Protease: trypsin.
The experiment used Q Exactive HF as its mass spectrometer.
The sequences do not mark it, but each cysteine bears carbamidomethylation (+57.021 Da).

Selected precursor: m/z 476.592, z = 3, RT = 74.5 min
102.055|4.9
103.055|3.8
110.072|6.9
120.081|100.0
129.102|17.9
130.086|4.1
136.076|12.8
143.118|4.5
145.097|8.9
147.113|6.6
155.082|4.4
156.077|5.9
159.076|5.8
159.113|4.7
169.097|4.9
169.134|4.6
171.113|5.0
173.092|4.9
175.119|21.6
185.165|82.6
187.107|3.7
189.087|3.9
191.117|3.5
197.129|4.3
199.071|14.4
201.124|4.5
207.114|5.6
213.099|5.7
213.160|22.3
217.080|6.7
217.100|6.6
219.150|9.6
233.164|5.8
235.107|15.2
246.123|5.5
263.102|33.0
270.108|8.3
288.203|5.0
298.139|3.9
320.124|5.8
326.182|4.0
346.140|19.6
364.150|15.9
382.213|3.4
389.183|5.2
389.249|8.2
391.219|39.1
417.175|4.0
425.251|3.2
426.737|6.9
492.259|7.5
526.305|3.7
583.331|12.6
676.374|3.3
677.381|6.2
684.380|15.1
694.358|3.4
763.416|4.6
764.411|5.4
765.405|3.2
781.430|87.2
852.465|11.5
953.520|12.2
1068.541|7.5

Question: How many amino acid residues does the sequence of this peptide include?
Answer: 13 residues in total.

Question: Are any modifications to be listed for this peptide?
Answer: No modifications to list.

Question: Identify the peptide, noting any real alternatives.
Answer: IVFDTAPTGHTLR 0.99

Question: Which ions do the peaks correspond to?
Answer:
120.081	imm(F)
781.430	y7
185.165	a2
391.219	y7^2
263.102	internal FD
213.160	b2
175.119	y1
346.140	internal FDT-18
364.150	internal FDT
235.107	internal FD-28
684.380	y6
199.071	internal DT-18
583.331	y5
953.520	y9
852.465	y8
145.097	internal TA-28
389.249	y3
1068.541	y10
110.072	imm(H)
426.737	y8^2
217.080	internal DT
159.076	internal TG
764.411	y7-17
288.203	y2
169.097	internal AP
173.092	internal TA
763.416	y7-18
155.082	internal TA-18
189.087	internal DT-28
526.305	y4
382.213	y7-18^2

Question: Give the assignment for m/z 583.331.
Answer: Ion: y5. m/z: 583.331. Corresponds to the last 5 residues (GHTLR), charge 1+.